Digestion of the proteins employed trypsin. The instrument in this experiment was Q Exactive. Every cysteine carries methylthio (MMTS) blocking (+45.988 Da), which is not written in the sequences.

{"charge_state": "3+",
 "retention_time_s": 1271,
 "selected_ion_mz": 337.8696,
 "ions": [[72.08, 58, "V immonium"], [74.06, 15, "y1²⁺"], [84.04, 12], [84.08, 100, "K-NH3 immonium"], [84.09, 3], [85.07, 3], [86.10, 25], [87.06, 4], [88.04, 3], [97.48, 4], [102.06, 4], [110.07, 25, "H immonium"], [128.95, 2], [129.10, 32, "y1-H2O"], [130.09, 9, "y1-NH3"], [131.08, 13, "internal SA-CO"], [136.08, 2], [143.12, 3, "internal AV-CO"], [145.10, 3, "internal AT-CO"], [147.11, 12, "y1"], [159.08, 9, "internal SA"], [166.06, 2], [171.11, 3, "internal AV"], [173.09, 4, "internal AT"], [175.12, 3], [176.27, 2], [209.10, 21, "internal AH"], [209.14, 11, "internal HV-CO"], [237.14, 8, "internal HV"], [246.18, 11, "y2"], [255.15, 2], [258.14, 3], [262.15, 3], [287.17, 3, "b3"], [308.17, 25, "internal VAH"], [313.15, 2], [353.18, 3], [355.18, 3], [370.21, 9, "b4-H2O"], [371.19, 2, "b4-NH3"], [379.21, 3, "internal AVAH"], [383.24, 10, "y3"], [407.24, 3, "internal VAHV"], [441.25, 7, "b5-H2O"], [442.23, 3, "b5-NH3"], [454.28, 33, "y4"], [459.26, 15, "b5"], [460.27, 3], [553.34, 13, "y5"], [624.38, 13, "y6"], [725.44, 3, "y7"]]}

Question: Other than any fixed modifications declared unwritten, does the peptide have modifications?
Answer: None.

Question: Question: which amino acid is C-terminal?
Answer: K = lysine.

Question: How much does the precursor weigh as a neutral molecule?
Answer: Mass (neutral) 1010.587 Da, computed as (m/z − 1.00728) × 3.

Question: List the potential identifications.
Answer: KSATAVAHVK
Est. probability: 0.99

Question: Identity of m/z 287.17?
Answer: The signal at m/z 287.17 is annotated b3: the first 3 residues (KSA), charge 1+.

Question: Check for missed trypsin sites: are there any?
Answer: 1 found, after K1.

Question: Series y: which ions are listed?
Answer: y1, y2, y3, y4, y5, y6 and y7.